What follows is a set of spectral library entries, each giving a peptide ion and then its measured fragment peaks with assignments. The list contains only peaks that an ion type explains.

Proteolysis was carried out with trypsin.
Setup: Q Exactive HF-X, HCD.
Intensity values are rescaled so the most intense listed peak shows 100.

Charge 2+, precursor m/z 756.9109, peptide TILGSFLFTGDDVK
120.083 8 immonium F
129.104 5 y1-H2O
130.088 3 y1-NH3
143.120 3 internal-LG-CO
147.115 6 y1
171.115 6 internal-LG
187.147 100 a2
199.183 10 internal-IL-CO
215.142 53 b2
227.179 5 internal-IL
246.183 7 y2
258.148 4 internal-LGS
261.164 3 internal-FL
328.227 5 b3
361.212 3 y3
405.219 5 internal-LGSF
533.264 8 y5
601.341 6 b6-H2O
634.314 15 y6
748.397 3 prec-NH3++
781.383 26 y7
894.470 18 y8
1041.540 10 y9
1128.573 7 y10
1167.576 3 y11-H2O
1185.594 32 y11
1298.683 28 y12
Match confidence: 0.99